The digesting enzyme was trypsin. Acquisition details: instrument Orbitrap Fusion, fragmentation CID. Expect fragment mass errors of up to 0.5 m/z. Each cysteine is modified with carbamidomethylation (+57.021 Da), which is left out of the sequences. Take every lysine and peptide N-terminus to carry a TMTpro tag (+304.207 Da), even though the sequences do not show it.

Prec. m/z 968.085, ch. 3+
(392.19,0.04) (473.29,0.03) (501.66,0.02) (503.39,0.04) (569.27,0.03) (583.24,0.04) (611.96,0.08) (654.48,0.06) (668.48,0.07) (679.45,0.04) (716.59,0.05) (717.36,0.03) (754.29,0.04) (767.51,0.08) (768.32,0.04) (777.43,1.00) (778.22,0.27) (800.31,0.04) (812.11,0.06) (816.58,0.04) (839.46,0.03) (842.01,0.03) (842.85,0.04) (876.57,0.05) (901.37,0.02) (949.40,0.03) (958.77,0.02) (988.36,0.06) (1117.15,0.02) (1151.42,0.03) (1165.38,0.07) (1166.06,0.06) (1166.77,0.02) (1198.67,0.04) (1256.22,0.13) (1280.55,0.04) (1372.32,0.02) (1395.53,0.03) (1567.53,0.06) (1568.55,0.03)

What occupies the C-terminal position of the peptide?
Arginine, i.e. R.

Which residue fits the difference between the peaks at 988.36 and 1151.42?
Observed 163.06, residue mass 163.06, matched to tyrosine (Y).

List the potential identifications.
FLNHEGYGIGDDEYSCAYDGCR (confident, 99%)

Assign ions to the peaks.
1256.22 b19(2+) | 611.96 b8(2+) | 668.48 b9(2+) | 1567.53 y13 | 988.36 y8 | 876.57 b13(2+) | 583.24 b7(2+) | 1280.55 y10 | 392.19 y3 | 679.45 b3 | 1198.67 b18(2+) | 816.58 b4 | 1151.42 y9 | 1395.53 y11 | 473.29 b5(2+) | 1568.55 y13 13C | 1117.15 b17(2+) | 901.37 y7

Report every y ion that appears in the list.
y3, y7, y8, y9, y10, y11 and y13.

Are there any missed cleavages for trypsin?
Missed sites: 0.